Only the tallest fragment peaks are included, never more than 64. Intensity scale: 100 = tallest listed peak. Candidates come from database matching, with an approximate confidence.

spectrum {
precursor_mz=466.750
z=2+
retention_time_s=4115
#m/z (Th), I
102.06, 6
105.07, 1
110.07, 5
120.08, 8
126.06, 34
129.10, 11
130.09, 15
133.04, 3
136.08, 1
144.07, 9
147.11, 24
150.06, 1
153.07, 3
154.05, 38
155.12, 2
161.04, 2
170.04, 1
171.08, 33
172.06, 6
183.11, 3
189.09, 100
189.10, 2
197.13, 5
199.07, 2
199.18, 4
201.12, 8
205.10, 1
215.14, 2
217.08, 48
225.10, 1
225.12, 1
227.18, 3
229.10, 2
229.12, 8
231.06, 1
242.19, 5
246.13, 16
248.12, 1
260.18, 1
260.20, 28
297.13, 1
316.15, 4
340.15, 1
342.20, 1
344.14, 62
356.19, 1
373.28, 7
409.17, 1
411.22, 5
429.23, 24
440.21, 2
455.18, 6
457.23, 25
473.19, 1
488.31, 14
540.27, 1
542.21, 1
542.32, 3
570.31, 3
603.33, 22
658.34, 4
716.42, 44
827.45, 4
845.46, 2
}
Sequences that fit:
#1 SELDDIIK, very strong
PTMs: none; Molecular formula: C40H69N9O16; Monoisotopic mass: 931.4862 Da; Bond coverage: 7 of 7; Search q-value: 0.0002; From protein: Laminin subunit alpha-4 (LAMA4, Q16363); Taxon: Homo sapiens; Cleavage: one end was not made by the enzyme
Matched peaks: 147.11 y1+ +K, 260.20 y2+ +I, 373.28 y3+ +I, 488.31 y4+ +D, 603.33 y5+ +D, 716.42 y6+ +L, 845.46 y7+ +E, 217.08 b2+ +SE, 129.10 y1-H2O+, 130.09 y1-NH3+, 242.19 y2-H2O+, 827.45 y7-H2O+, 199.07 b2-H2O+, 542.21 b5-H2O+, 189.09 a2+, 199.18 int. II-CO, 201.12 int. LD-CO, 227.18 int. II, 229.12 int. LD, 231.06 int. DD, 342.20 int. DII, 344.14 int. LDD, 457.23 int. LDDI, 473.19 int. ELDD, 102.06 Imm-E

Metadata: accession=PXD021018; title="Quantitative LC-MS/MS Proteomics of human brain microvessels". The sample was prepared from Homo sapiens. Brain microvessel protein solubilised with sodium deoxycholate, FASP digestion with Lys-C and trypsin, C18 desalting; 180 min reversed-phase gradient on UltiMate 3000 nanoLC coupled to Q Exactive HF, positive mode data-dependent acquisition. Recorded for this sample: material: brain microvessels; extract: tryptic peptides (FASP). Enzyme used for proteolysis: trypsin. The instrument in this experiment was Q Exactive HF; ions were fragmented by HCD.